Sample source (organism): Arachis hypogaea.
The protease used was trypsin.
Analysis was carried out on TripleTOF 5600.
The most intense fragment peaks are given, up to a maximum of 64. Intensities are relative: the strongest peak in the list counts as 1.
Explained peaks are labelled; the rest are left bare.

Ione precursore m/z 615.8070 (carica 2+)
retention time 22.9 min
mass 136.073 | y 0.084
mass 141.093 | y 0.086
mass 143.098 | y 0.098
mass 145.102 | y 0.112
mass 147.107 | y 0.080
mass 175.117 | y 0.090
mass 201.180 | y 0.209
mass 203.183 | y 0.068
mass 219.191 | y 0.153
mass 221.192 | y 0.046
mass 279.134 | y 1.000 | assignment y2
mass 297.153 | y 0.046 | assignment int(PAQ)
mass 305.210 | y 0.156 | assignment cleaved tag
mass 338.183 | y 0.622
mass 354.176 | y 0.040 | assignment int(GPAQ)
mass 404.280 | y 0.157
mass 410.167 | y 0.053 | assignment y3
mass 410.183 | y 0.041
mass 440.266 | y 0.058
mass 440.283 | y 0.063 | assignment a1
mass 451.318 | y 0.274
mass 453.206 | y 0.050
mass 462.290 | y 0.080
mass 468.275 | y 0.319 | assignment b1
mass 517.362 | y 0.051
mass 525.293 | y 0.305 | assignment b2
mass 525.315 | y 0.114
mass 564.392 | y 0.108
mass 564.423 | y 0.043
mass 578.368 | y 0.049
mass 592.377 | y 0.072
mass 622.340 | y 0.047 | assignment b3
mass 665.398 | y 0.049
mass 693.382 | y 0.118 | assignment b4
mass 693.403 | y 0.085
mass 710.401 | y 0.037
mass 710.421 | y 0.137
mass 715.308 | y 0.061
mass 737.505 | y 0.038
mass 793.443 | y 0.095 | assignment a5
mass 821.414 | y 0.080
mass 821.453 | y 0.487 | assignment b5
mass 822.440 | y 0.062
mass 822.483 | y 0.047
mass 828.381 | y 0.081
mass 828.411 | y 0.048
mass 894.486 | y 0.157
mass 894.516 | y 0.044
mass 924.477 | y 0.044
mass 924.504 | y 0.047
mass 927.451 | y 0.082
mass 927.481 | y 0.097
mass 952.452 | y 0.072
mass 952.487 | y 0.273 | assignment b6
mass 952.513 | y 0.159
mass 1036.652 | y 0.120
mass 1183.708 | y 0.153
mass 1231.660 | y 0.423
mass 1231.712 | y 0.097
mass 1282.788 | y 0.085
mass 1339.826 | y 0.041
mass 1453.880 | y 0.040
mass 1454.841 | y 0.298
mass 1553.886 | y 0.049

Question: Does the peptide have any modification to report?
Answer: Yes. To be listed: an iTRAQ 8-plex tag on the N-terminus.

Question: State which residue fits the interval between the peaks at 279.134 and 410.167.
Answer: Gap of 131.033 observed, consistent with residue mass 131.040 for methionine (M).

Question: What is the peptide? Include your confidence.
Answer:
* (itraq8)-YGPAQMPY (confident)

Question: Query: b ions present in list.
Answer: b1, b2, b3, b4, b5 and b6.